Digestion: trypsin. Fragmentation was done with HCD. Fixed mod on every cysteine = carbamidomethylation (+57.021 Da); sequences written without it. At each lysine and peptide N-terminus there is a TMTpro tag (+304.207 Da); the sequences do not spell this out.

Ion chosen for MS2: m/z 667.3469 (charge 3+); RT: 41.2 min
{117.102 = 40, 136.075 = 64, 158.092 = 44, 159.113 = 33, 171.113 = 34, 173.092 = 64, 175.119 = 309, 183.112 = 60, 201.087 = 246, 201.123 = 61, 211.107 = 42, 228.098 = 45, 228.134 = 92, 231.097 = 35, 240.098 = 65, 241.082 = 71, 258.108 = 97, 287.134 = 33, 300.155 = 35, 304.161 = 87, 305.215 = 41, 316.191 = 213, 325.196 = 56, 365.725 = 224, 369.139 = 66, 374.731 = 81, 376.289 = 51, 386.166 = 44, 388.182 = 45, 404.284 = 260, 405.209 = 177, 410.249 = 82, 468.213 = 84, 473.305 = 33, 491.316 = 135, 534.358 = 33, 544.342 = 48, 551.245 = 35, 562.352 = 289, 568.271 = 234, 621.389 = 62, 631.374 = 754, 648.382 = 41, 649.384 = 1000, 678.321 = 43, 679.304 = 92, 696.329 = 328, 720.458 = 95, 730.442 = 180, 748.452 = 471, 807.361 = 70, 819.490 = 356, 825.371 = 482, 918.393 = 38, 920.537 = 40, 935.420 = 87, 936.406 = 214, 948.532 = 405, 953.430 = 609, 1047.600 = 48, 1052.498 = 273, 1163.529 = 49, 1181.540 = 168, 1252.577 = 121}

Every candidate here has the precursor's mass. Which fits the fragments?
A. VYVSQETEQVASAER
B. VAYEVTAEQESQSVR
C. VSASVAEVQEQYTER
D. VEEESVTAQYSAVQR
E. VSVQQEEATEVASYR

Candidate C.

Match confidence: very strong
Ions assigned:
136.075 immonium Y
158.092 y1-NH3
171.113 int VA
173.092 int AE-CO
175.119 y1
201.087 int AE
228.134 int VQ
231.097 int TE
240.098 int QE-H2O
258.108 int QE
287.134 y2-NH3
300.155 int VAE
304.161 y2
305.215 whole tag
376.289 a1
386.166 int QEQ
388.182 y3-NH3
404.284 b1
405.209 y3
468.213 y7-H2O++
473.305 b2-H2O
491.316 b2
534.358 a3
544.342 b3-H2O
551.245 y4-NH3
562.352 b3
568.271 y4
621.389 a4
631.374 b4-H2O
649.384 b4
678.321 y5-H2O
679.304 y5-NH3
696.329 y5
720.458 a5
730.442 b5-H2O
748.452 b5
807.361 y6-H2O
819.490 b6
825.371 y6
920.537 a7
935.420 y7-H2O
936.406 y7-NH3
948.532 b7
953.430 y7
1047.600 b8
1052.498 y8
1163.529 y9-H2O
1181.540 y9
1252.577 y10